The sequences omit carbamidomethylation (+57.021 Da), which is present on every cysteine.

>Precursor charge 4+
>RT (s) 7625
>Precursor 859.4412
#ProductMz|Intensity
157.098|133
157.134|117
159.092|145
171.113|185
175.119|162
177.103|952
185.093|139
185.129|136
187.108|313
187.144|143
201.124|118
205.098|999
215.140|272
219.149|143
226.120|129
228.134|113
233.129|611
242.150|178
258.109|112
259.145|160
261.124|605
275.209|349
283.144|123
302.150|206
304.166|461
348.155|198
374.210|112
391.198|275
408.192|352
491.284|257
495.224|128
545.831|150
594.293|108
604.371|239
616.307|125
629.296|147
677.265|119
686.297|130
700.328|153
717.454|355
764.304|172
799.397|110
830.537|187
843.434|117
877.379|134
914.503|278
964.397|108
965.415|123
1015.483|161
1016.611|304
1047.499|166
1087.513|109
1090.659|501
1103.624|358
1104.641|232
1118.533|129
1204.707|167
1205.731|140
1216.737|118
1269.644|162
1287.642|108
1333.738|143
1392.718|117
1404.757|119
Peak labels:
177.103,a2
187.108,y3-17(2+)
205.098,b2
275.209,y2
304.166,b3
348.155,internal-SPY
374.210,internal-PYI
391.198,b4
408.192,internal-PYF
491.284,y4
495.224,internal-SPYF
545.831,y9(2+)
604.371,y5
717.454,y6
830.537,y7
843.434,parent-64(4+)
1090.659,y9
1204.707,y10
1269.644,y21(2+)
1333.738,y11
1392.718,y23(2+)
Likeliest peptide: GFVSPYFVTDTDRM(ox)EVLQENPYILITDKK (90%)
Modified residues: oxidation on M14
Elemental formula: C156H240N36O49S
Monoisotopic mass: 3433.7116 Da
Backbone bonds with an ion: 13 of 28
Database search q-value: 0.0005
Measured neutral mass: 3433.736 Da
Stretches of unproven order: G1-F2, P5-Y6, F7-V8, T9-Q18, P21-Y22, T26-D27

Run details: Proteins were cut into peptides with trypsin. MS/MS acquired on Q Exactive.